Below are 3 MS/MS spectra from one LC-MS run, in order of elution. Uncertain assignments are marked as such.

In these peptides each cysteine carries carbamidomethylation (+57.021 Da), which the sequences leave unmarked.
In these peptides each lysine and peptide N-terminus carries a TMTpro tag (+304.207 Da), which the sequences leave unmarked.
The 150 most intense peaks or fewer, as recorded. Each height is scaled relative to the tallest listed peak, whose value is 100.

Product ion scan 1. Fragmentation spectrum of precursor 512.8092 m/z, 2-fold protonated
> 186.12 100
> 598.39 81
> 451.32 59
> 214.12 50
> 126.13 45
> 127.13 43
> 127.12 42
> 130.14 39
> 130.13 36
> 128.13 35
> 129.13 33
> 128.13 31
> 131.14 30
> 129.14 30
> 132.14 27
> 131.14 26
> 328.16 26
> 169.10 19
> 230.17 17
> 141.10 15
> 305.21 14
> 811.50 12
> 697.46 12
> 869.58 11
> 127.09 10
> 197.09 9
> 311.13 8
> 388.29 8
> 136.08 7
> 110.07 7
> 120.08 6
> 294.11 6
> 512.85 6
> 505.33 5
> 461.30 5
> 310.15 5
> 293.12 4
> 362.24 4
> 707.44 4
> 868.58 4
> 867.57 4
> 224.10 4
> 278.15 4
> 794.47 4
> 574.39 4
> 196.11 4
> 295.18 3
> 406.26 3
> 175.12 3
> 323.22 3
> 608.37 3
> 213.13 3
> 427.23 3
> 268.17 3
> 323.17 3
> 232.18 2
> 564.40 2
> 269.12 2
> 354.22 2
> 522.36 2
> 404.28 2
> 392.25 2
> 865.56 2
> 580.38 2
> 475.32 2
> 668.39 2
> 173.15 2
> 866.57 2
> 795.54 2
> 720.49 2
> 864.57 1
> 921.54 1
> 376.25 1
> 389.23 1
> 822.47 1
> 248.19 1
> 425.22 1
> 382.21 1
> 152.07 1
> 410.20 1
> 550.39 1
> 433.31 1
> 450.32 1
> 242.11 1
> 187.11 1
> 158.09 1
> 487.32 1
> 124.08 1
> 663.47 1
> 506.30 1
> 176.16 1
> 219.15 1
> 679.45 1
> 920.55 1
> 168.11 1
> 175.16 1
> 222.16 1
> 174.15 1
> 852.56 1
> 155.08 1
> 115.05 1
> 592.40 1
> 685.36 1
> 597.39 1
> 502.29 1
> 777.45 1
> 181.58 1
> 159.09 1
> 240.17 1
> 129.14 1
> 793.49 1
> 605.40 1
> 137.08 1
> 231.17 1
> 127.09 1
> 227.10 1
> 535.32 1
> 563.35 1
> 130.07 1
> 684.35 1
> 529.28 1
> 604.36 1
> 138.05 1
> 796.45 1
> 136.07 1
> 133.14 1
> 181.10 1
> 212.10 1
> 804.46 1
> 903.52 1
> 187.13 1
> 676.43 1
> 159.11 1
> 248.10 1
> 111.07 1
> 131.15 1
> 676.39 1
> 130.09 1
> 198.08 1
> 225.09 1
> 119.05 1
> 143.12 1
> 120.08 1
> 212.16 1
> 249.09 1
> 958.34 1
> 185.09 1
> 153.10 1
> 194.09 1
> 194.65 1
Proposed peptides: none found

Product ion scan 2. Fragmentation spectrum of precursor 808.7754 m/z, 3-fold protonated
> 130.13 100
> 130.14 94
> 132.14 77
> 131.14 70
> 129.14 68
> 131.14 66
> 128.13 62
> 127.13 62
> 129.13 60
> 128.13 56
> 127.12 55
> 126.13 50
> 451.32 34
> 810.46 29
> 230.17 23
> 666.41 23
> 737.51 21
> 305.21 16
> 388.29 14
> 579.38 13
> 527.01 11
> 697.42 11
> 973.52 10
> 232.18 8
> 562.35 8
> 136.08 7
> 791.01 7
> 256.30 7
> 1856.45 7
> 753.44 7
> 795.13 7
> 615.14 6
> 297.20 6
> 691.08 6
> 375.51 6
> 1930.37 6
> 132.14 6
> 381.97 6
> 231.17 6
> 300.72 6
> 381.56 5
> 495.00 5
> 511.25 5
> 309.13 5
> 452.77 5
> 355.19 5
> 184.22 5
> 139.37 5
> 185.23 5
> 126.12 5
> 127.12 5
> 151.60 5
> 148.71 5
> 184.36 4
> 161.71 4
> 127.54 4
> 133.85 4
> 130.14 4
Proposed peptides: none found

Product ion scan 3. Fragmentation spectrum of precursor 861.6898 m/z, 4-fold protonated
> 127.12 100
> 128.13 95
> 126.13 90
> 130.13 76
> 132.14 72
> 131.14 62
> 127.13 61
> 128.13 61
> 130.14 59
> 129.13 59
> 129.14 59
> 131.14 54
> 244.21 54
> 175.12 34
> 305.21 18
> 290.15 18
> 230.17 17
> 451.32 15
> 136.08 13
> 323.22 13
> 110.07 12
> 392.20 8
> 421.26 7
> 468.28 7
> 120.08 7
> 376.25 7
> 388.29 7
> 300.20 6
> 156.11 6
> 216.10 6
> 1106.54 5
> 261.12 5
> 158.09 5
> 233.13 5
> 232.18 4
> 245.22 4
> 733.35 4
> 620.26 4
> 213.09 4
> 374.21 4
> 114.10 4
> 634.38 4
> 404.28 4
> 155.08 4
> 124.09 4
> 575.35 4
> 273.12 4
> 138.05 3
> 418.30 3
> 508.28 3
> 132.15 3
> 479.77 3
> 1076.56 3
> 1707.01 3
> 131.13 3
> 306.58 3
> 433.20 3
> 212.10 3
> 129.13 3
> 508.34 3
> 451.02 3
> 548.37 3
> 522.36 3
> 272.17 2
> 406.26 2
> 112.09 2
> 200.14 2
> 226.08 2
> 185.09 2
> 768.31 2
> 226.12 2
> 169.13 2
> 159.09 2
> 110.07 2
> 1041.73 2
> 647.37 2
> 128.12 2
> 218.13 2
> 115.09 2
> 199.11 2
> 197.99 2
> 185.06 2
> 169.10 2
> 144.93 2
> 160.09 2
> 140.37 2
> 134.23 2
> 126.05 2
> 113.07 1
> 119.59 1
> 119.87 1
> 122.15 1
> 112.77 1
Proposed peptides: no peptide assigned

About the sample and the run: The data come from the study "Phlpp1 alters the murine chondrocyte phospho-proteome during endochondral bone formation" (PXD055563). Sample organism: Mus musculus. Conditions of this sample: material: chondrocytes; extract: total protein (unenriched); fraction: 03. For digestion, trypsin was used. These spectra were measured on Orbitrap Fusion Lumos.